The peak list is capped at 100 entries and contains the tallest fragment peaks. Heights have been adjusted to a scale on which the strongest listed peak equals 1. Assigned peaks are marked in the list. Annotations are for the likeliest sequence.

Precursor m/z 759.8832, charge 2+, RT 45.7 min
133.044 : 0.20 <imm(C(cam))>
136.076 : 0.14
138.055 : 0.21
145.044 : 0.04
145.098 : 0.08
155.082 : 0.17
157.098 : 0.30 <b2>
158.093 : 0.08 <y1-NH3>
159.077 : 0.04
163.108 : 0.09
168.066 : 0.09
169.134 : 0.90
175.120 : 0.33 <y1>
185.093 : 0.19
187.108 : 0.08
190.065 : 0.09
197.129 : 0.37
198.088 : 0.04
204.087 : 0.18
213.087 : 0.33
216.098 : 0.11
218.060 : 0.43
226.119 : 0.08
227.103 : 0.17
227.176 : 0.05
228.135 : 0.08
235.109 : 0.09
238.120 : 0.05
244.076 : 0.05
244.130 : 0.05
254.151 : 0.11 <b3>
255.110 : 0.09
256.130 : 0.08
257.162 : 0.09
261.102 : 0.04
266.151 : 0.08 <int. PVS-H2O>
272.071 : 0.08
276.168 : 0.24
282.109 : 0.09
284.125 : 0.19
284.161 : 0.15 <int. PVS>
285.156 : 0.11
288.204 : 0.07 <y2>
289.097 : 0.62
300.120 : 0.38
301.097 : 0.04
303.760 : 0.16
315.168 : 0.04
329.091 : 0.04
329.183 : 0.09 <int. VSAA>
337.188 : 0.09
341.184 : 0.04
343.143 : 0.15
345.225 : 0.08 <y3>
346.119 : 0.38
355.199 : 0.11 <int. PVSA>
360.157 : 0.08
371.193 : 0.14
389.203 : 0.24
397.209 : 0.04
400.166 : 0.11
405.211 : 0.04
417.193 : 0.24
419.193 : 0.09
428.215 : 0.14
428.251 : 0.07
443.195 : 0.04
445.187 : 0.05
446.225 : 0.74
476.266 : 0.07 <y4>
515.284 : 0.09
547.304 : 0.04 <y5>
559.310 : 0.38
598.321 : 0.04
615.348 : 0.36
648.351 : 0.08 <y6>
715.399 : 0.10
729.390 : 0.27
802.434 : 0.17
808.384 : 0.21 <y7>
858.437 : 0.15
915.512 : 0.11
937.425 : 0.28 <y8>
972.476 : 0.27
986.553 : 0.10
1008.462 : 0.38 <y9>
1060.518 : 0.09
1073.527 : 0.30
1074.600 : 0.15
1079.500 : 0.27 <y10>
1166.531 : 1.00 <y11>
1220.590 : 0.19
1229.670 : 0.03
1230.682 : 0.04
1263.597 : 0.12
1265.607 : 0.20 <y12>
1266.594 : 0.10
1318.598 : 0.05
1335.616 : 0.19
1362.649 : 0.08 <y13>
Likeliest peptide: GVPVSAAEC[+57.0215]TAMGLR
P(correct): 90%
PTMs: carbamidomethylation on C9 | Elemental formula: C62H107N19O21S2 | Explained intensity: 25% | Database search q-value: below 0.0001 | Precursor neutral mass: 1517.752 Da | Residues whose order the peaks leave open: G1-V2
Looks chimeric with: SPDFTNENPLETR, 2+, precursor 760.36. Ions: b2 185.09, y2 276.17, b3 300.12, y3 405.21, y5 615.35, y6 729.39, y7 858.44, y8 972.48, y9 1073.53, y10 1220.59, y11 1335.62

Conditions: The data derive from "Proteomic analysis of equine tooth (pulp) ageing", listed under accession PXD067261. The biological material was derived from Equus caballus. Recorded for this sample: material: dental pulp of cheek tooth; extract: guanidine hydrochloride extract. Enzyme: trypsin. Analysis was carried out on Q Exactive HF.